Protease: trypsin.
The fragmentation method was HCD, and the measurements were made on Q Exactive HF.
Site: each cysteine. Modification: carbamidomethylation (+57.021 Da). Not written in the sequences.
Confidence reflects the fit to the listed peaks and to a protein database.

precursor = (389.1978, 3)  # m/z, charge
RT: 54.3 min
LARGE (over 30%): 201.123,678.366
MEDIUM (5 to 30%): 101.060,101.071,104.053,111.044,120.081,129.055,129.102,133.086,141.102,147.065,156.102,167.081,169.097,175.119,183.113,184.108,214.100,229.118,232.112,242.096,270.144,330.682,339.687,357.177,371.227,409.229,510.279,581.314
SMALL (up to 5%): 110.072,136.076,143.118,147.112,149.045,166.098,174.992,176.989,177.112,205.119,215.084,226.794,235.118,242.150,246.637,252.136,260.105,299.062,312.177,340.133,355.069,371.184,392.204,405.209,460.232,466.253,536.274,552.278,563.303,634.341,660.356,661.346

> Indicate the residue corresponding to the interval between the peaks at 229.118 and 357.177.
A gap of 128.059 fits glutamine (Q), residue mass 128.059.

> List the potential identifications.
  DIQMPATPHR [near certain]

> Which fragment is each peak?
175.119  y1
312.177  y2
409.229  y3
205.119  y3 2+
510.279  y4
581.314  y5
678.366  y6
339.687  y6 2+
405.209  y7 2+
229.118  b2
357.177  b3
392.204  y3-NH3
246.637  y4-H2O 2+
563.303  y5-H2O
660.356  y6-H2O
661.346  y6-NH3
330.682  y6-H2O 2+
460.232  y8-H2O 2+
201.123  a2
141.102  internal-PA-CO
169.097  internal-PA
232.112  internal-QM-CO
235.118  internal-PH
242.150  internal-IQ
252.136  internal-PAT-H2O
260.105  internal-QM
270.144  internal-PAT
101.071  immonium Q
104.053  immonium M
110.072  immonium H

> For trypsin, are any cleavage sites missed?
None.